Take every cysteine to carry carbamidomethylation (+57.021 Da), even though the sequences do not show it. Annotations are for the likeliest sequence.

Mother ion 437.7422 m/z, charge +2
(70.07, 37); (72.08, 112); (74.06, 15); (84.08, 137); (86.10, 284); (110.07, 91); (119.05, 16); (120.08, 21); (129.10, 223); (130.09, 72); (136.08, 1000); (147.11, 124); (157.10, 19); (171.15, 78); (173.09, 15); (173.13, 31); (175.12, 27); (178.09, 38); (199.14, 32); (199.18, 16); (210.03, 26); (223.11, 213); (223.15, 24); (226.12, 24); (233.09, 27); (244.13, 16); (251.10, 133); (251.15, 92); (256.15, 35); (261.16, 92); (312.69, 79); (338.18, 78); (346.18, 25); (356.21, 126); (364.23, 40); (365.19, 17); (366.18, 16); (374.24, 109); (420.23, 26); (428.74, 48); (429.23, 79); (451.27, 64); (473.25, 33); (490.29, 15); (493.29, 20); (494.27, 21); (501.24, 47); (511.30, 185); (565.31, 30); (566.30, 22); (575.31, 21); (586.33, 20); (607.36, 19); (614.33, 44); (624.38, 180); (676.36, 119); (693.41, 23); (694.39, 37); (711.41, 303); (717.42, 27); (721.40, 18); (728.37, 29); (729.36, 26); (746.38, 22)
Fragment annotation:
84.08: K-NH3 immonium
86.10: L/I immonium
110.07: H immonium
129.10: y1-H2O+
130.09: y1-NH3+
136.08: Y immonium
147.11: y1+
223.11: a2+
223.15: int LH-CO
233.09: b2-H2O+
244.13: y2-NH3+
251.10: b2+
251.15: int LH
256.15: y4++
261.16: y2+
312.69: y5++
338.18: int SLH
346.18: b3-H2O+
356.21: y6++
364.23: int LHL
365.19: int HLN
374.24: y3+
428.74: parent-H2O++
429.23: parent-NH3++
451.27: int SLHL
473.25: a4+
493.29: y4-H2O+
494.27: y4-NH3+
501.24: b4+
511.30: y4+
586.33: a5+
607.36: y5-NH3+
614.33: b5+
624.38: y5+
693.41: y6-H2O+
694.39: y6-NH3+
711.41: y6+
728.37: b6+
Peptide matches:
- YSLHLNK: 99%
Modified residues: none
Calculated mass: 873.4709 Da
Mass error: -1.1 ppm
From protein: Zinc finger protein 114 (ZNF114, Q8NC26)
Location: 343-349
Measured neutral mass: 873.470 Da
Order taken from the database: none

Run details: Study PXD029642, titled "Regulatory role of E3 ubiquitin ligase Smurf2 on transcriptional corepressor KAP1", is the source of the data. The biological source of the sample is Homo sapiens. Sample conditions: strain: HEK293T; material: cells; genotype: FLAG-KAP1 overexpression. The peptides come from proteins digested with trypsin. Acquisition: HCD on Q Exactive.